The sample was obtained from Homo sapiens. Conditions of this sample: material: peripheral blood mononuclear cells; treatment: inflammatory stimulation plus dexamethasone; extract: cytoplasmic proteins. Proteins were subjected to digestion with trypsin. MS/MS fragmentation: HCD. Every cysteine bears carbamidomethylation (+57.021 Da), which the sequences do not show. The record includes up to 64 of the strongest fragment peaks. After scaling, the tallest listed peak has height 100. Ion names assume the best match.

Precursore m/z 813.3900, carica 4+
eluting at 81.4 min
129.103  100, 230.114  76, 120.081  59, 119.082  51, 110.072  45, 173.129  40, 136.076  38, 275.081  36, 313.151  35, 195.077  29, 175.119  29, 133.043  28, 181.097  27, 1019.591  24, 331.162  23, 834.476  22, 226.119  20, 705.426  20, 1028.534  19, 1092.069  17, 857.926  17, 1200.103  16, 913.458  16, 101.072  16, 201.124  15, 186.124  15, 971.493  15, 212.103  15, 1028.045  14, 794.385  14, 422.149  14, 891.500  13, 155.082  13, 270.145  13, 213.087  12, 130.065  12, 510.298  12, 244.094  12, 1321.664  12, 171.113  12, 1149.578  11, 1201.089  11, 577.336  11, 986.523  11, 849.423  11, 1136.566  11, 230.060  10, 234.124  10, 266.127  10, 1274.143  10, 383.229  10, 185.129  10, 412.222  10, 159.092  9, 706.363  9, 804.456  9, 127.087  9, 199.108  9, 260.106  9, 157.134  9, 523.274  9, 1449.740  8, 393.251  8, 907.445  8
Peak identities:
y(6) 705.426
y(7) 834.476
y(9) 1019.591
y(9)++ 510.298
y(12) 1449.740
y(14)++ 857.926
y(16)++ 971.493
y(17)++ 1028.045
y(19)++ 1092.069
y(20)++ 1149.578
y(21)++ 1200.103
y(22)+++ 849.423
b(2) 230.114
b(3) 331.162
y(1)-H2O 129.103
y(15)-NH3++ 913.458
b(2)-H2O 212.103
b(2)-NH3 213.087
b(3)-H2O 313.151
b(4)-H2O 412.222
int DGA 244.094
Q immonium 101.072
H immonium 110.072
F immonium 120.081
C(cam) immonium 133.043
W immonium 159.092
Best hit: TQTVCN[Deamidated]FTDGALVQHQEWDGKESTITRK
Estimated probability: 0.85
Other possibilities: TQTVCNFTDGALVQHQEWDGKESTITRK as its M+1 isotope [0.05]
Either deamidation, or the instrument picked a heavier isotope.
PTMs: deamidation on N6; Chemical formula: C138H216N40O49S; Mass error: -1.6 ppm; Observed mass: 3249.531 Da; Order taken from the database: T1-Q2, V4-N6, G10-A11, V13-Q14, H15-Q16, E17-D19, G20-K21, S23-K28